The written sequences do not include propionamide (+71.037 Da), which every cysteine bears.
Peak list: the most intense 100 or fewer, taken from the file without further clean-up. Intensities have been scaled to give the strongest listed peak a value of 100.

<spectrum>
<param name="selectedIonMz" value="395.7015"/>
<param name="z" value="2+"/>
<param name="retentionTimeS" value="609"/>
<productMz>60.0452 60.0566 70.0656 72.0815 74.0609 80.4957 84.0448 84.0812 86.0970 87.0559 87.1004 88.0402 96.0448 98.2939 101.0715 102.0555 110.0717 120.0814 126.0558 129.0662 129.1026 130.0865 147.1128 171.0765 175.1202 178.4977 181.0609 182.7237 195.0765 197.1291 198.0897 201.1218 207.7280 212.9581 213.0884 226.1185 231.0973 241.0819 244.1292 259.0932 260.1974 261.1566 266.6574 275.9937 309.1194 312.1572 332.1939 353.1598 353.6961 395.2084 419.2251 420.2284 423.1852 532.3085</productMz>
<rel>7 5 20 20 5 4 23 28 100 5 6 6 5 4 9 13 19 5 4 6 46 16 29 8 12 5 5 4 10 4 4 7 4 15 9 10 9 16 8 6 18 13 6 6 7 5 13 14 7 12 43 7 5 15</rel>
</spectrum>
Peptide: EELSANK
Confidence in the match: confident, 98%
Alternatives: none
Modifications: none
Chemical formula: C32H55N9O14
Precursor error: +2.0 ppm
Matched intensity: 60%
Backbone bonds with an ion: 5 of 6
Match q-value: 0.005
Precursor neutral mass: 789.388 Da
Ion assignments: 60.0452 imm S, 84.0448 imm E-H2O, 84.0812 imm K-NH3, 86.0970 imm L/I, 87.0559 imm N, 87.1004 imm L/I 13C, 102.0555 a1, 129.1026 y1-H2O, 130.0865 y1-NH3, 147.1128 y1, 201.1218 int(LS), 231.0973 a2, 241.0819 b2-H2O, 244.1292 y2-NH3, 259.0932 b2, 261.1566 y2, 266.6574 y5²⁺, 332.1939 y3, 419.2251 y4, 420.2284 y4 13C, 532.3085 y5

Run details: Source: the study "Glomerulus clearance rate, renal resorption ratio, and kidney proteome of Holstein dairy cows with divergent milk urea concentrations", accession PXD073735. The sample under study is from Bos taurus. Sample details: strain: German Holstein; material: kidney cortex and medulla; medium: total mixed ration, 15% crude protein. Proteins were proteolysed with trypsin. Instrument = Q Exactive HF.